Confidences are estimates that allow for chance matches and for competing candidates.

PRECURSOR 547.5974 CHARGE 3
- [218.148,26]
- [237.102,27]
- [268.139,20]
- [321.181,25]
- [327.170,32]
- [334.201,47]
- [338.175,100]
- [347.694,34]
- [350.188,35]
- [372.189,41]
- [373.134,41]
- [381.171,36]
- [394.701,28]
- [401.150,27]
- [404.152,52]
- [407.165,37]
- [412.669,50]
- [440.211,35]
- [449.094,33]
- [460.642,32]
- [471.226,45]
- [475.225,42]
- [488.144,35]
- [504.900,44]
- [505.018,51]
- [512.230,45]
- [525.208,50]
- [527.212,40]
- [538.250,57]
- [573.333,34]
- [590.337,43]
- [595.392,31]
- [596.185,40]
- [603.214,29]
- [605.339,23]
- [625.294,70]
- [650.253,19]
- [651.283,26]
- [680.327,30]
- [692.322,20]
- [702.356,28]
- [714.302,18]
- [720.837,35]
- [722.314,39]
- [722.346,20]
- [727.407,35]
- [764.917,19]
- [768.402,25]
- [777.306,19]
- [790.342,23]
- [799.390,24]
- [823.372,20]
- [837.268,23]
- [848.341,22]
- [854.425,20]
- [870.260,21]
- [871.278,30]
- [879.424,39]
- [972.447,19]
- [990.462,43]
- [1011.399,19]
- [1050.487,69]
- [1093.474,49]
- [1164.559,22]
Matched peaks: no assignments
Assignment: unassigned
Precursor neutral mass: 1639.770 Da

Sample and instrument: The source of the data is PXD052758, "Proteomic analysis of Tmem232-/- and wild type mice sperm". Organism: Mus musculus. Sample conditions: material: sperm from caudal epididymis; time: 8 weeks old; multiplexed genotypes: Tmem232 knockout and wild type. Digested with trypsin. The instrument in this experiment was timsTOF Pro. The software merged each recognised isotope cluster into one peak at charge 1.